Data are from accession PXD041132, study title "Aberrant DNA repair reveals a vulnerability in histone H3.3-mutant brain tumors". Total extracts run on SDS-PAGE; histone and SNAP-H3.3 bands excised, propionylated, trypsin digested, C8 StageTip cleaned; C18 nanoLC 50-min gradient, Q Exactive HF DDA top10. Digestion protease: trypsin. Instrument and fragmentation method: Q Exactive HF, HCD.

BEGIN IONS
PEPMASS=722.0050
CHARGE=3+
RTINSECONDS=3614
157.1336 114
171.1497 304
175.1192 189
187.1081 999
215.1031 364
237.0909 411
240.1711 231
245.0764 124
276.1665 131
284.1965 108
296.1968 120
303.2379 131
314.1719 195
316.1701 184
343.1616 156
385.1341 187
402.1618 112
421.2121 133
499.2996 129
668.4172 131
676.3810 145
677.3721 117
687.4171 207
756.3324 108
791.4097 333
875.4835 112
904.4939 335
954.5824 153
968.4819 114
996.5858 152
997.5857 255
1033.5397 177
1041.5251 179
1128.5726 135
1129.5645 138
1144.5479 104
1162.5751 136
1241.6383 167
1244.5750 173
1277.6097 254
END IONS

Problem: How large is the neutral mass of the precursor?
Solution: 2162.993 Da = 3 × (m/z − 1.00728).

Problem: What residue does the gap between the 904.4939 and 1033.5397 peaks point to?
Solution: The difference is 129.0458, which corresponds to glutamate (E), residue mass 129.0426.

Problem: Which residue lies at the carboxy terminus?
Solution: Serine, i.e. S.

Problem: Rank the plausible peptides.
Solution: DVQGTDASLDEELDRVK(prop)MS (0.90)

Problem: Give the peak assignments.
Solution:
y2: 237.0909
y3: 421.2121
y5: 676.3810
y6: 791.4097
y7: 904.4939
y8: 1033.5397
y9: 1162.5751
y10: 1277.6097
b2: 215.1031
b3: 343.1616
a2: 187.1081
int. DE: 245.0764
int. VK(prop): 284.1965
int. K(prop)M: 316.1701
int. QGTD: 402.1618

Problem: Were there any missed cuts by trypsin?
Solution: 1 left uncut: after R15.